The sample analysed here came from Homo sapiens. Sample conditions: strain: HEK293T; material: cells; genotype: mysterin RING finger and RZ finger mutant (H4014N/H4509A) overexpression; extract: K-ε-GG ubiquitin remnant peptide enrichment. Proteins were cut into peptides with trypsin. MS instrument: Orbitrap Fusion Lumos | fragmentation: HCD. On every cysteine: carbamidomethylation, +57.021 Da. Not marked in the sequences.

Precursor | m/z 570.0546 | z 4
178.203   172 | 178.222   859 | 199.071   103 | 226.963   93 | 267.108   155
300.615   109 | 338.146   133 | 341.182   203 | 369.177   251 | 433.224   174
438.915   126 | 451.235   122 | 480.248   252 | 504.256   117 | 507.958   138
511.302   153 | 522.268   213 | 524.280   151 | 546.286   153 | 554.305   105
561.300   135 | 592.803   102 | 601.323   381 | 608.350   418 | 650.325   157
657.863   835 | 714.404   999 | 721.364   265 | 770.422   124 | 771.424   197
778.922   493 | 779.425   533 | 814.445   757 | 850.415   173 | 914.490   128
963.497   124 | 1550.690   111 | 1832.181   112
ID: EHALAQAELLK[+114.0429]RQEELER
Conf.: 99%
Precursor error: +0.9 ppm; Backbone bonds with an ion: 11 of 17; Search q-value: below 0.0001; Taxon: Homo sapiens; Neutral mass: 2276.189 Da; Order not fixed by the main ion series: E1-H2, R12-E14, E15-R18
Marked peaks: 267.11 = b2; 338.15 = b3; 433.22 = b4-H2O; 438.92 = y9+++; 451.24 = b4; 480.25 = y7++; 504.26 = b5-H2O; 522.27 = b5; 546.29 = y4; 592.80 = y8-NH3++; 601.32 = y8++; 650.33 = b6; 657.86 = y9++; 714.40 = y10++; 721.36 = b7; 770.42 = y11-NH3++; 778.92 = y11++; 779.43 = y11++ isotope; 814.45 = y12++; 850.42 = b8; 963.50 = b9